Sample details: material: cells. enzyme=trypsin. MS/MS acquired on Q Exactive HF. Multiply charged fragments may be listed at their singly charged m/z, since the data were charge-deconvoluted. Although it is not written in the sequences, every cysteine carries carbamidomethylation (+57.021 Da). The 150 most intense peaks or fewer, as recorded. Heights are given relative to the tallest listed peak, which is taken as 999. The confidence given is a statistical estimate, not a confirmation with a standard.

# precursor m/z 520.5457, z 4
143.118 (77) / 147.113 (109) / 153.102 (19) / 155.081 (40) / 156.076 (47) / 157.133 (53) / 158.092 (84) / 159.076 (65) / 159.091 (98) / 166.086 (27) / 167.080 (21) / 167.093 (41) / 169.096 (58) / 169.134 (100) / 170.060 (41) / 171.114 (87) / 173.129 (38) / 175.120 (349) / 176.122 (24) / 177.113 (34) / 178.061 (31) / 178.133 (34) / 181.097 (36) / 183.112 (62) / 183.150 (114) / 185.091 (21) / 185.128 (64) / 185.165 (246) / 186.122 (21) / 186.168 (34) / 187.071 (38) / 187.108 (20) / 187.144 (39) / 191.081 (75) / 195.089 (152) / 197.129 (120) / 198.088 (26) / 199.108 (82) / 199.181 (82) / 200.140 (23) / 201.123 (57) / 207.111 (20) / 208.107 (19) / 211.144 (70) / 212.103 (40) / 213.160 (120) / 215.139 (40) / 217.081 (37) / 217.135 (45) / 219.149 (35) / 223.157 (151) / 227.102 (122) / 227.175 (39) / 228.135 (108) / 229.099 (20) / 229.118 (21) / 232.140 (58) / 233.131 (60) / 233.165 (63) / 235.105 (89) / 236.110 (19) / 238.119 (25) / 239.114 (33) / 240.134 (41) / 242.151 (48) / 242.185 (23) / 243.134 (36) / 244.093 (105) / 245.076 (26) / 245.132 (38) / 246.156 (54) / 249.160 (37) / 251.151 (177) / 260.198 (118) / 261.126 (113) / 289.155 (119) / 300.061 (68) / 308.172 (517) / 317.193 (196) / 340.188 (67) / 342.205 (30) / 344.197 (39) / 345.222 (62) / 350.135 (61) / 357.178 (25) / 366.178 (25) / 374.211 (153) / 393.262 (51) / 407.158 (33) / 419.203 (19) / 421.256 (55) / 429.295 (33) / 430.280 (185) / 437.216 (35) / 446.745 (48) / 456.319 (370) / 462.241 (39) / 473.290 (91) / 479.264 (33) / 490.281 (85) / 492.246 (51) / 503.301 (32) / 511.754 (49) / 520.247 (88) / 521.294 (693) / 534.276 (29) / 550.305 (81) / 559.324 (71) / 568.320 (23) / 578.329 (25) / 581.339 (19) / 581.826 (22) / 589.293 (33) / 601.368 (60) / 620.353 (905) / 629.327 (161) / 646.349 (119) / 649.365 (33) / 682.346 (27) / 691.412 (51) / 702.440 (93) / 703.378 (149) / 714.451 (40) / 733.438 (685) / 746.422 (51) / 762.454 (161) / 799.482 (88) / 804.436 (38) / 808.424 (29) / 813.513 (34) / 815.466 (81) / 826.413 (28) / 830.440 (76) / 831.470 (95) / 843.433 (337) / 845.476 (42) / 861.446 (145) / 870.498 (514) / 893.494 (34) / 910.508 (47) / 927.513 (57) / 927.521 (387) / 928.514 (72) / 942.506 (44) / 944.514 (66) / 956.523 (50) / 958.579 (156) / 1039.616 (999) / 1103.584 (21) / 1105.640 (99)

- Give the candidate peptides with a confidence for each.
  LVIVHEAPVFLGTGSEIAAR, 0.99

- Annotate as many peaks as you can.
  158.092,y1-NH3
175.120,y1
176.122,y1 isotope
185.165,a2
186.168,a2 isotope
213.160,b2
246.156,y2
317.193,y3
344.197,internal PVF
366.178,internal VHE
421.256,b8-H2O^2
430.280,y4
437.216,internal VHEA
479.264,y10-NH3^2
559.324,y5
629.327,y6-NH3
646.349,y6
691.412,b6
703.378,y7
762.454,b7
804.436,y8
843.433,y9-H2O
861.446,y9
956.523,y10-H2O
958.579,b9
1103.584,y11-H2O
1105.640,b10

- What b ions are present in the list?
  b2, b6, b7, b9 and b10.

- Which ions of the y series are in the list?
  y1, y2, y3, y4, y5, y6, y7, y8 and y9.

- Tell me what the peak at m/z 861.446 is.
  The signal at m/z 861.446 corresponds to y9, namely the last 9 residues (GTGSEIAAR), charge 1+.